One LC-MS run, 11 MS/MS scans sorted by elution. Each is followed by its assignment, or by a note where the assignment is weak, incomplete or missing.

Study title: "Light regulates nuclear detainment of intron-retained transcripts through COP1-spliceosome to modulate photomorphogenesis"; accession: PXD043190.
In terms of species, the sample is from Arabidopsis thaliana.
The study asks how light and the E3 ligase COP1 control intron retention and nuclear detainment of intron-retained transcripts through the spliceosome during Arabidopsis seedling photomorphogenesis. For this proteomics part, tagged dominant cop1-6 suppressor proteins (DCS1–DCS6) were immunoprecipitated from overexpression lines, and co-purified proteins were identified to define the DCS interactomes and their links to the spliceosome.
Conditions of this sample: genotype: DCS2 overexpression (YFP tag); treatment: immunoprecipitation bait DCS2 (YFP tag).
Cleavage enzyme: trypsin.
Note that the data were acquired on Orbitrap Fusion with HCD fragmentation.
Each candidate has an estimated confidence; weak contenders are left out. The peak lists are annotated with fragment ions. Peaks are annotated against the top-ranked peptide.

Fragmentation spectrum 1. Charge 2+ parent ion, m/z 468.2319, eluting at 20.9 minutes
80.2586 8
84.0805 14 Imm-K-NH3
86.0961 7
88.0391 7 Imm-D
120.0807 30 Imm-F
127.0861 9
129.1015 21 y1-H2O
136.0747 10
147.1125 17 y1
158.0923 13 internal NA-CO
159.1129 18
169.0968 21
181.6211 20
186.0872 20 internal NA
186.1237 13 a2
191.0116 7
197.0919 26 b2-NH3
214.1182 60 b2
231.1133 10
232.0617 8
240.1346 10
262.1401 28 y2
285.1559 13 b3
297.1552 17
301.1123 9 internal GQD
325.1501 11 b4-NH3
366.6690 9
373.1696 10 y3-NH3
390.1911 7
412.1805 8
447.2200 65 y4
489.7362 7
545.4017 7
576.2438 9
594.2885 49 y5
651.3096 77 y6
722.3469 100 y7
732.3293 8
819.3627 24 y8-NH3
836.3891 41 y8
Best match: VNAGFGQDK (99%)
Calculated mass: 934.4508 Da; Error: -1.7 ppm

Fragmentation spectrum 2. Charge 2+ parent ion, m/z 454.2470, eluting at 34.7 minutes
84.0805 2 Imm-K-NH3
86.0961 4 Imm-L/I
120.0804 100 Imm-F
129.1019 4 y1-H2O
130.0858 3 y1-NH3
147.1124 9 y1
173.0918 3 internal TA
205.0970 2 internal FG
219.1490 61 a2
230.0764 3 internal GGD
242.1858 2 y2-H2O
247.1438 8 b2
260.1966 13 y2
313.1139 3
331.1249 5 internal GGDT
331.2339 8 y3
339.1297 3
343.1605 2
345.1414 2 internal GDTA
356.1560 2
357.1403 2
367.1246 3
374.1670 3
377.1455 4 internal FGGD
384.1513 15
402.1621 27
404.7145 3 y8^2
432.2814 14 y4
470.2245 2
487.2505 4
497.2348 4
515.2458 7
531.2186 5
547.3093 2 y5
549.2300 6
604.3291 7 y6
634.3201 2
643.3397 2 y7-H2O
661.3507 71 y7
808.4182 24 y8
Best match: VFGGDTAIK (99%)
Calculated mass: 906.4811 Da; Error: -1.8 ppm

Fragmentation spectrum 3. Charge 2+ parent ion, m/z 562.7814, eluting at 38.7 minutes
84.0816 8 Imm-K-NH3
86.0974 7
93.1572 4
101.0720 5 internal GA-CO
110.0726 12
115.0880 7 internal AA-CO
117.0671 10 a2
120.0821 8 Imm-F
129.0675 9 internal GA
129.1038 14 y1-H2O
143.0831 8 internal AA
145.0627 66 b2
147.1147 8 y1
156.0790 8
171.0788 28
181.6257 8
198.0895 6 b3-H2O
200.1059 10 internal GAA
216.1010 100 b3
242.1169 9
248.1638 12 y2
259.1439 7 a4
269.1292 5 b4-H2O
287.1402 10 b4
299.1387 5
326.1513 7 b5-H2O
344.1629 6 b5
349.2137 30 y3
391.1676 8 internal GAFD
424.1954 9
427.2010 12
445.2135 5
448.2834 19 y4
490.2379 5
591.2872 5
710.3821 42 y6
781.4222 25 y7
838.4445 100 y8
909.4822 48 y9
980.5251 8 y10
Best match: SGAAGAFDVTTK (99%)
Calculated mass: 1123.5510 Da; Error: -2.4 ppm

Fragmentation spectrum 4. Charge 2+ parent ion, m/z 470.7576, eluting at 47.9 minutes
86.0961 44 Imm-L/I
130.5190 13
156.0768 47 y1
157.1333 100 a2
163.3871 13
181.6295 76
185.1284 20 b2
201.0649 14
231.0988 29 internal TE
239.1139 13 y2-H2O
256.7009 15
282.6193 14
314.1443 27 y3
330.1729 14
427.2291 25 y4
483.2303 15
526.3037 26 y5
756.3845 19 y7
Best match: AITEVLGTH (99%)
Calculated mass: 939.5025 Da; Error: -2.0 ppm

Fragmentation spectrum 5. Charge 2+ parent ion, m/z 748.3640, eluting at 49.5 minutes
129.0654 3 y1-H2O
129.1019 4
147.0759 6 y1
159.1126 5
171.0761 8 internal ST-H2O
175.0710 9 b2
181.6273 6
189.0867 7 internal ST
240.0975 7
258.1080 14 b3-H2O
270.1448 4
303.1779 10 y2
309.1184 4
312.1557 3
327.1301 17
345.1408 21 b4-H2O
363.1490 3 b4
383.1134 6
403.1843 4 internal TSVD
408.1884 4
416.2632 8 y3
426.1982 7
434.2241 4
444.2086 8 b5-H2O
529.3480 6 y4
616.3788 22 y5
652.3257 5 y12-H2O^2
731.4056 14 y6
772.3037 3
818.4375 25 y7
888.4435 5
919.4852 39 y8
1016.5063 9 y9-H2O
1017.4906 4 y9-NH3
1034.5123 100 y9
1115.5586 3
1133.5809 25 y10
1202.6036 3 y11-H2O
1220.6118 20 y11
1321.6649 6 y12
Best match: SSTSVDTSDSLLRQ (99%)
Calculated mass: 1494.7162 Da; Error: -1.8 ppm

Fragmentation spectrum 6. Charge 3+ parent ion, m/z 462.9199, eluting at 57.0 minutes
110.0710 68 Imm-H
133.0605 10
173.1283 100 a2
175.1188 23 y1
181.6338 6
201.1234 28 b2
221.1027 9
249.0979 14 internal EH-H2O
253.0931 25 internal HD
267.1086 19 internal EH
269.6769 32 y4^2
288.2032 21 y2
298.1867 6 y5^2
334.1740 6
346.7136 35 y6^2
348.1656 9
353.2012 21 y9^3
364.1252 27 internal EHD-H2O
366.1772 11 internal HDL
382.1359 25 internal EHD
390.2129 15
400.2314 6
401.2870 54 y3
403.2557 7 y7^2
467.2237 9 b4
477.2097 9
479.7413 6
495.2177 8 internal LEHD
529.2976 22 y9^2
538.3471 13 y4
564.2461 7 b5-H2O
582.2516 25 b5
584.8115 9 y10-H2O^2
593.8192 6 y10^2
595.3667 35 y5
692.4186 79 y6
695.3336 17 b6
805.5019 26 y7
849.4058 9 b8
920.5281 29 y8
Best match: SLEHDLPGHLLR (99%)
Calculated mass: 1385.7415 Da; Error: -2.6 ppm

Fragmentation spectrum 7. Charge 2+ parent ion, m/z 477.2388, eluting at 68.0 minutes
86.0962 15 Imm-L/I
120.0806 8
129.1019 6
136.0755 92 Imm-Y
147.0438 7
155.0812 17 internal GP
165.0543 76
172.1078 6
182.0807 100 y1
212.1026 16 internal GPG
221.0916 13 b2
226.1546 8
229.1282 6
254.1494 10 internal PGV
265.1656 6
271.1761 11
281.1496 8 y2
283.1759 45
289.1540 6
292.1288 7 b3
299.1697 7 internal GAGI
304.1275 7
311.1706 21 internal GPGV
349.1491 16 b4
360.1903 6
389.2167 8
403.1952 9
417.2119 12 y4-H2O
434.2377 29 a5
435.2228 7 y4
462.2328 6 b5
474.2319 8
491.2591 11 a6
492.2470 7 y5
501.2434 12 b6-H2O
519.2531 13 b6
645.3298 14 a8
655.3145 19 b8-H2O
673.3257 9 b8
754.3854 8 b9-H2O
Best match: YGAGIGPGVY (99%)
Calculated mass: 952.4654 Da; Error: -2.5 ppm

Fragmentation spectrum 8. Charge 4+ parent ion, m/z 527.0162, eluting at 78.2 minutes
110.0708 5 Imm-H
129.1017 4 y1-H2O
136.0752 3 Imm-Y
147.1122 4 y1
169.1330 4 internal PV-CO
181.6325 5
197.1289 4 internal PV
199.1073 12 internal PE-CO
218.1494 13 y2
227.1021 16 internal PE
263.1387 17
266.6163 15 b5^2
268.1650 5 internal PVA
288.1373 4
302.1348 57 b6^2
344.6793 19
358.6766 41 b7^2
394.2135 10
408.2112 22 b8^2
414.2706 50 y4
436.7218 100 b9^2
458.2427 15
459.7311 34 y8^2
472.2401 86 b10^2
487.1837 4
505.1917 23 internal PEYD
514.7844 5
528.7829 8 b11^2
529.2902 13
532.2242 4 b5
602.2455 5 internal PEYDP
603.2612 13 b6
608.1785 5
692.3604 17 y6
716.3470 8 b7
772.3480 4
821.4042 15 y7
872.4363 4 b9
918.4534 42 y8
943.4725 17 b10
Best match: HEAGHALVGALMPEYDPVAK (99%)
Calculated mass: 2104.0412 Da; Error: -2.6 ppm

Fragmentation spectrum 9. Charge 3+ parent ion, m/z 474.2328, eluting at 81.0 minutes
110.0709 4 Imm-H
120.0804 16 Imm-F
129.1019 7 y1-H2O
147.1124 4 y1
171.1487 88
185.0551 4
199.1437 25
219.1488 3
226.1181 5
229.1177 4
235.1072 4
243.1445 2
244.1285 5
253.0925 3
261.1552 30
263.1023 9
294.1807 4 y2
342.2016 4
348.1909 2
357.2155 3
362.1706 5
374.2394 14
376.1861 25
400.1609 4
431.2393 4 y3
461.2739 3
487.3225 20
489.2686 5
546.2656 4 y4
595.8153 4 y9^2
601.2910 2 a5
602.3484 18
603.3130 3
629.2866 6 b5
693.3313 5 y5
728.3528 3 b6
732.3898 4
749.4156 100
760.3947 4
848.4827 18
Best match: DDIREVFDHFK (90%)
Calculated mass: 1419.6783 Da; Error: -1.2 ppm

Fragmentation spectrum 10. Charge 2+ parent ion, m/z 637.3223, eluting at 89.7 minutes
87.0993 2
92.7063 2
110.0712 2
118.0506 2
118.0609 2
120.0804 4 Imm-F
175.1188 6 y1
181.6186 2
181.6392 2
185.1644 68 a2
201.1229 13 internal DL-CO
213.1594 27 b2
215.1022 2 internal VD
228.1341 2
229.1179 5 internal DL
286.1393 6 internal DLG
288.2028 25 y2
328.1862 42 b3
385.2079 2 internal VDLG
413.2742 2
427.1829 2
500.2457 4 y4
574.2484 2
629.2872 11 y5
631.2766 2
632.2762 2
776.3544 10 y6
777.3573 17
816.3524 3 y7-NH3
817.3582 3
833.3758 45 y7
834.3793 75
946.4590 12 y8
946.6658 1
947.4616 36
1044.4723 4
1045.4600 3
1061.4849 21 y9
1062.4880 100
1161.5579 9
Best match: LVDLGFED[Dehydrated]DIR (45%) / LVDLGFEDD[Dehydrated]IR (45%)
The peaks do not settle the modification site.

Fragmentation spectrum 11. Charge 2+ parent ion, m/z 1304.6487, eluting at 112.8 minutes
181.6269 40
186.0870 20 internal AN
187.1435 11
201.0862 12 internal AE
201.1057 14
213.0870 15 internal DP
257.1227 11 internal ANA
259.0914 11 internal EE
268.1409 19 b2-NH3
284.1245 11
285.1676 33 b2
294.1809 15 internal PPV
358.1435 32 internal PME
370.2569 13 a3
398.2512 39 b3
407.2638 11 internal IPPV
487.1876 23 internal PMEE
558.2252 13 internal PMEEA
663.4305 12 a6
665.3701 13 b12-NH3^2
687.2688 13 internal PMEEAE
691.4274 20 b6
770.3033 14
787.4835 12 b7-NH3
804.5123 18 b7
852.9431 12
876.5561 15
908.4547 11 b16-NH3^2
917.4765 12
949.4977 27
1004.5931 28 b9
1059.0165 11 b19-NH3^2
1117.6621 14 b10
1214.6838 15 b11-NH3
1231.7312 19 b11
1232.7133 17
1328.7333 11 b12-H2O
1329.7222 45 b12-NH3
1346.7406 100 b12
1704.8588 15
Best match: QRIPPVLAELNDPMEEAETIANAS (90%)
Calculated mass: 2607.2850 Da; Error: -0.8 ppm